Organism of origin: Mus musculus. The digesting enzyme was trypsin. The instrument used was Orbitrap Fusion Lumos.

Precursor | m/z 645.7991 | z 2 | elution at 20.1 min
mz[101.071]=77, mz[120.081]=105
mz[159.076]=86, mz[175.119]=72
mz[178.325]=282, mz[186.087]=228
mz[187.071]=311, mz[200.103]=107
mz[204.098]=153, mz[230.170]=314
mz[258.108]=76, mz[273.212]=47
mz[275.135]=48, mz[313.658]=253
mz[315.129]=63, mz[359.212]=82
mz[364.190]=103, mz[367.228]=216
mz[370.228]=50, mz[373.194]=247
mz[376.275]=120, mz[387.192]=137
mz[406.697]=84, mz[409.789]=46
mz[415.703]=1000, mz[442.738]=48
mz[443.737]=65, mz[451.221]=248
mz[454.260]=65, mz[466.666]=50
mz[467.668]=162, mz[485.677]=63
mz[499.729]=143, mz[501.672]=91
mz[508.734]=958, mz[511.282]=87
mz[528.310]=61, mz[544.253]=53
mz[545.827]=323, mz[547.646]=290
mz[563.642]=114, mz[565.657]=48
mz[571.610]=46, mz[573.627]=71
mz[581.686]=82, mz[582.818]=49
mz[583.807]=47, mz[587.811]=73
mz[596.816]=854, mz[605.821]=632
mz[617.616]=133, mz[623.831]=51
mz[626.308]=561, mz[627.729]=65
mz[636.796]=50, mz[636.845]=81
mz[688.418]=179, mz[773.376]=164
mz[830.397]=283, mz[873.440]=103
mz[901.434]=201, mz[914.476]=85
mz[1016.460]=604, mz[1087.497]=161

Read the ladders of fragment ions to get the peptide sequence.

The neutral mass of the precursor (m/z 645.7991, 2+) is 1289.584 Da.

Starting from a proton (1.007), the b series reads from the N-terminus:
b1 367.228: +366.221 = H with the terminal +229.16
b2 454.260: +87.032 = S
b3 511.282: +57.022 = G
b4 626.308: +115.026 = D
b5 773.376: +147.068 = F
b6 830.397: +57.021 = G
b7 901.434: +71.037 = A
b8 1016.460: +115.026 = D
b9 1087.497: +71.037 = A
From: last b ion; to: whole peptide (MH+ - H2O); difference: 185.08 = a gap, perhaps A + N, or G + Q

These steps get as far as (tmt)-HSGDFGADA<gap 185.08>, leaving the gaps open.

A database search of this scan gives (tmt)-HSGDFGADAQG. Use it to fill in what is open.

185.08: QG, 185.080 by calculation
The whole peptide comes to 1289.584 Da, against 1289.584 measured.

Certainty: 0.99
Peak labels: 415.703 [b6^2+], 508.734 [b8^2+], 1016.460 [b8], 626.308 [b4], 230.170 [cleaved tag], 187.071 [y2-NH3], 830.397 [b6], 451.221 [b7^2+], 186.087 [y2-H2O], 367.228 [b1], 901.434 [b7], 773.376 [b5], 1087.497 [b9], 204.098 [y2], 499.729 [b8-H2O^2+], 387.192 [b5^2+], 200.103 [internal AQ], 120.081 [imm(F)], 873.440 [a7], 511.282 [b3], 406.697 [b6-H2O^2+], 101.071 [imm(Q)], 258.108 [y3-NH3], 454.260 [b2], 315.129 [internal DAQ], 544.253 [b9^2+], 636.796 [prec-H2O^2+], 275.135 [y3]